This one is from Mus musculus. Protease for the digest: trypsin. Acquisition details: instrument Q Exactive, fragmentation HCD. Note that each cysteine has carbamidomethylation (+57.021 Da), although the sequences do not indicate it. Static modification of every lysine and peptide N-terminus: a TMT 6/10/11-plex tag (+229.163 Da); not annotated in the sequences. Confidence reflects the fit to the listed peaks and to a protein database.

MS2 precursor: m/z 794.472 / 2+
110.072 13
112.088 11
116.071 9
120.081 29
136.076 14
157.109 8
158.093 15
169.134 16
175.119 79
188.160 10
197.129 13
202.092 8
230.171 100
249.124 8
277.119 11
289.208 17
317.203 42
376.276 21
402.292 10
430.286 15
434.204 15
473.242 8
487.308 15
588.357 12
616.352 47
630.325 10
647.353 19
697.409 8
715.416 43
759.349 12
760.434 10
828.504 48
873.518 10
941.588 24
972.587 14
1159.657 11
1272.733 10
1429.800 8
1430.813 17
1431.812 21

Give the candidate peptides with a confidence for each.
SLGEVLLPVFER
Conf.: 0.99

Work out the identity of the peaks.
112.088 imm(R-17), 120.081 imm(F), 157.109 y1-18, 158.093 y1-17, 169.134 PV-28 internal, 175.119 y1, 197.129 PV internal, 230.171 cleaved tag, 249.124 FE-28 internal, 277.119 FE internal, 289.208 a1, 317.203 b1, 402.292 a2, 430.286 b2, 434.204 y3-17, 473.242 PVFE internal, 487.308 b3, 588.357 a4, 616.352 b4, 630.325 y5-17, 647.353 y5, 697.409 b5-18, 715.416 b5, 760.434 y6, 828.504 b6, 873.518 y7, 941.588 b7, 972.587 y8

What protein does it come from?
Pleckstrin homology domain-containing family G member 5 (Plekhg5, Q66T02), residues 167 to 178.

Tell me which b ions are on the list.
b1, b2, b3, b4, b5, b6 and b7.

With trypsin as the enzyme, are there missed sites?
None present.